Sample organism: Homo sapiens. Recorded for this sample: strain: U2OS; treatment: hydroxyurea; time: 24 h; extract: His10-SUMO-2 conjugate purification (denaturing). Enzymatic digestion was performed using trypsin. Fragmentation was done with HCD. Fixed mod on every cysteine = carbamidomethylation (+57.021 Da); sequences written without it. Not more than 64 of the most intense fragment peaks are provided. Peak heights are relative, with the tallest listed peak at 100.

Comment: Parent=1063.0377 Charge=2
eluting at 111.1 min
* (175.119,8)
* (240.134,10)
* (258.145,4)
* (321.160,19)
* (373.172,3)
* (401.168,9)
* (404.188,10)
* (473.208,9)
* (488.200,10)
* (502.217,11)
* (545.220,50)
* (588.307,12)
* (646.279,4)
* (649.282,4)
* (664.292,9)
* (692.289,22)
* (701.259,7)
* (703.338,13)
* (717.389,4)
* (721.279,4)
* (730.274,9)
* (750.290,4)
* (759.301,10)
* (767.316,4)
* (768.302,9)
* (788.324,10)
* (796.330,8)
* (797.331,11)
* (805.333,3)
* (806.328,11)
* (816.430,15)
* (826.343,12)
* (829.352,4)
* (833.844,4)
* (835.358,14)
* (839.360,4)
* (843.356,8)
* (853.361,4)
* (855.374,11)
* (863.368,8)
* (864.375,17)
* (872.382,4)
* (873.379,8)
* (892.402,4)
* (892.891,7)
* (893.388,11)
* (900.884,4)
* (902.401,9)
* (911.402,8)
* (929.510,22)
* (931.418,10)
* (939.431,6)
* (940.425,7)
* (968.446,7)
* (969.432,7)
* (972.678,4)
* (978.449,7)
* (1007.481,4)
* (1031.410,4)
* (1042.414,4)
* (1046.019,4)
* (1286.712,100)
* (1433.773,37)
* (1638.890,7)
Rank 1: [Carbamyl]-TLDDGFFPFIILDAINDR - near certain
Modifications: carbamylation on the N-terminus | Formula: C98H145N23O30 | Theoretical neutral mass: 2124.0528 Da | Bond coverage: 12 of 17 | Protein: YLP motif-containing protein 1 (YLPM1, P49750) | Order taken from the database: T1-L2, P8-I10, A14-I15, N16-D17
Fragment assignments: 175.119 y1, 240.134 b2-H2O, 258.145 b2, 373.172 b3, 401.168 internal-LDDG, 404.188 y3, 488.200 b4, 545.220 b5, 588.307 y5, 664.292 a6, 692.289 b6, 703.338 y6, 717.389 y12^2+, 816.430 y7, 839.360 b7, 929.510 y8, 1286.712 y11, 1433.773 y12